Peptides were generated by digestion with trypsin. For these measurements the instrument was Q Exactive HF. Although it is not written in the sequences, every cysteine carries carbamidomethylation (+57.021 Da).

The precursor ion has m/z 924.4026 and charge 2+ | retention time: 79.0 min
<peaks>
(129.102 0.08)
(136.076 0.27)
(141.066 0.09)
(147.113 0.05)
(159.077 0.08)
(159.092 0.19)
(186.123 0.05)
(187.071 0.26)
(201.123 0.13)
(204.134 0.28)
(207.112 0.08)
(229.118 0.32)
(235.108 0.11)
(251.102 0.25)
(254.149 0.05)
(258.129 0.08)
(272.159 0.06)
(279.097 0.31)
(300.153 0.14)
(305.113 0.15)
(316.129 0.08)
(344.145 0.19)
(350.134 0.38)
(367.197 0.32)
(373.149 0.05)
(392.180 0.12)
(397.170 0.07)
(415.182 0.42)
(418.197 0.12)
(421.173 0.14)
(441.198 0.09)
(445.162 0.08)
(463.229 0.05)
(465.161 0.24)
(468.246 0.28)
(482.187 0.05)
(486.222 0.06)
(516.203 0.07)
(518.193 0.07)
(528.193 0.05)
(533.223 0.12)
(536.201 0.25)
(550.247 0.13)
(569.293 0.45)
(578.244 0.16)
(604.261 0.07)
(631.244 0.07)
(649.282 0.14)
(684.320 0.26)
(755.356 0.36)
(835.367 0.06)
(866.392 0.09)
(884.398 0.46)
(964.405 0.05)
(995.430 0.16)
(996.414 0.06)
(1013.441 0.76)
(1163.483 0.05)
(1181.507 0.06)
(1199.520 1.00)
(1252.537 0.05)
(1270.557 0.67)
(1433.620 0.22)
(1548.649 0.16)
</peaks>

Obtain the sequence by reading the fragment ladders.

The neutral mass of the precursor (m/z 924.4026, 2+) is 1846.791 Da.

We read the y series from the C-terminus, starting from water plus a proton (19.018):
y1 147.113: +128.095 = K
y2 204.134: +57.021 = G
y3 367.197: +163.063 = Y
y4 468.246: +101.049 = T
y5 569.293: +101.047 = T
y6 684.320: +115.027 = D
y7 755.356: +71.036 = A
y8 884.398: +129.042 = E
y9 1013.441: +129.043 = E
y10 1199.520: +186.079 = W
y11 1270.557: +71.037 = A
y12 1433.620: +163.063 = Y
y13 1548.649: +115.029 = D
What is left from the last y ion to MH+: 299.15 = a gap that could be L/I + W

b ions read from the N-terminal end; the starting point is a proton (1.007):
b(n) 187.071: +186.064 = a gap that could be W, or A + D, or E + G
b(n) 300.153: +113.082 = L/I
b(n) 415.182: +115.029 = D
b(n) 578.244: +163.062 = Y
b(n) 649.282: +71.038 = A
b(n) 835.367: +186.085 = W
b(n) 964.405: +129.038 = E

These singly charged ions give only part of the sequence: [186.064 Da]LDYAWEEADTTYGK. Read L as L or I.

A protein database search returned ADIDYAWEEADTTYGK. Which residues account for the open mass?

186.064 Da is AD, whose residues add up to 186.064.
Its calculated mass is 1846.790 Da, and the precursor gives 1846.791.

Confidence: firm
Peaks accounted for:
129.102	y1-H2O
136.076	Imm-Y
147.113	y1
159.077	a2
159.092	Imm-W
186.123	y2-H2O
187.071	b2
201.123	int(DI-CO)
204.134	y2
207.112	int(YA-CO)
229.118	int(DI)
235.108	int(YA)
251.102	int(DY-CO)
272.159	a3
279.097	int(DY)
300.153	b3
316.129	int(WE)
344.145	int(DID)
350.134	int(DYA)
367.197	y3
392.180	int(IDY)
397.170	b4-H2O
415.182	b4
468.246	y4
550.247	a5
569.293	y5
578.244	b5
649.282	b6
684.320	y6
755.356	y7
835.367	b7
866.392	y8-H2O
884.398	y8
964.405	b8
995.430	y9-H2O
996.414	y9-NH3
1013.441	y9
1181.507	y10-H2O
1199.520	y10
1252.537	y11-H2O
1270.557	y11
1433.620	y12
1548.649	y13